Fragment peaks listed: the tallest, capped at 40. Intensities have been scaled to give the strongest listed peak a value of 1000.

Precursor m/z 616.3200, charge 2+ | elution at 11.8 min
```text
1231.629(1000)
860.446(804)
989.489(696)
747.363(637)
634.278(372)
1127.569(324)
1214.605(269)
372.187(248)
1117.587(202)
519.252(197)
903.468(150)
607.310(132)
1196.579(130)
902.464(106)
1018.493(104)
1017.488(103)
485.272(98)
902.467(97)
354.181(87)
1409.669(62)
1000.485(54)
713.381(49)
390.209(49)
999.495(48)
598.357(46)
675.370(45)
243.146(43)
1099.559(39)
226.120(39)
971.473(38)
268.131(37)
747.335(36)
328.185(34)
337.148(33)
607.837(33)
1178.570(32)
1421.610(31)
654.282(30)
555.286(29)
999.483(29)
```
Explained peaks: 226.120 is b2-NH3, 243.146 is b2, 354.181 is b3-H2O, 372.187 is b3, 390.209 is y3, 485.272 is b4, 519.252 is y4, 598.357 is b5, 607.310 is p-H2O²⁺, 634.278 is y5, 713.381 is b6, 747.363 is y6, 860.446 is y7, 971.473 is y8-H2O, 989.489 is y8, 1117.587 is y9, 1231.629 is p
Peptide call: NKEILDETNR - very high, 99%
PTMs: none; Elemental formula: C50H86N16O20; Theoretical neutral mass: 1230.6204 Da; Precursor error: +4.1 ppm; Share of listed intensity explained: 72%; Bonds covered: 7 of 9; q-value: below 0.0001; Measured neutral mass: 1230.625 Da; Stretches of unproven order: T8-R10

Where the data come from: This sample is of Adineta vaga origin. Experimental condition: material: whole animal soluble protein extract. Digested with trypsin. Acquired on timsTOF Pro.